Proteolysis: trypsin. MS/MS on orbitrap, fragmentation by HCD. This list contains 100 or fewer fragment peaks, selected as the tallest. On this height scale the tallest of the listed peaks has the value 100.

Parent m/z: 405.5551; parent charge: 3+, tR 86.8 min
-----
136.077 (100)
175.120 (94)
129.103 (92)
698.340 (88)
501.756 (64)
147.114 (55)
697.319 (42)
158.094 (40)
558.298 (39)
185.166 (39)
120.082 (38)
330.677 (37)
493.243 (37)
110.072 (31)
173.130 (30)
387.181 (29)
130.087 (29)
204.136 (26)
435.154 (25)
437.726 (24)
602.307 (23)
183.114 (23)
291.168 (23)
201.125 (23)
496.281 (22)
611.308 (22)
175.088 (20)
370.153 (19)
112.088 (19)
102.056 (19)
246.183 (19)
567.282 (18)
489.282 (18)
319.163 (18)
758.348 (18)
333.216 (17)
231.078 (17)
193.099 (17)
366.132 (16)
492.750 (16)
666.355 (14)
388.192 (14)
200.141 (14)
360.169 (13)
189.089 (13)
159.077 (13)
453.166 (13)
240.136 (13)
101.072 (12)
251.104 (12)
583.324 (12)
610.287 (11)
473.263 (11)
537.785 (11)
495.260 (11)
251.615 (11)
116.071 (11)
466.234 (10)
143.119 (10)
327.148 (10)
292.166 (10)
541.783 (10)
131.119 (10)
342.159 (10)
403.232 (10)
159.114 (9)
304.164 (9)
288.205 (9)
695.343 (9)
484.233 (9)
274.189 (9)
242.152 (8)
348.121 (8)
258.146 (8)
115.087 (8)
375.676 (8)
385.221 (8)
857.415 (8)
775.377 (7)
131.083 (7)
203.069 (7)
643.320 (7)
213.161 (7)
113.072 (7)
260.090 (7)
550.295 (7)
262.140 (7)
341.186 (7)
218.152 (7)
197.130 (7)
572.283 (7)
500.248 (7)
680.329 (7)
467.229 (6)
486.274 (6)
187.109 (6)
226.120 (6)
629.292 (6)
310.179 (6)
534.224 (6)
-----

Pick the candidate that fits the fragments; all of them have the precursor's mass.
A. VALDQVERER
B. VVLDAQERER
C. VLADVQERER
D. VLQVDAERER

(D)
Tally of matched b and y ions: 4 for A, 3 for B, 6 for C and 9 for D.

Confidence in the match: 99%
Peak annotations: [(101.07, "imm. Q"), (102.06, "imm. E"), (112.09, "imm. R-NH3"), (158.09, "y1-NH3"), (175.12, "y1"), (185.17, "a2"), (213.16, "b2"), (304.16, "y2"), (330.68, "y5++"), (388.19, "y6++"), (437.73, "y7++"), (492.75, "y8-H2O++"), (493.24, "y8-NH3++"), (501.76, "y8++"), (558.30, "y9++"), (572.28, "y4-NH3"), (643.32, "y5-NH3"), (758.35, "y6-NH3"), (775.38, "y6"), (857.42, "y7-NH3")]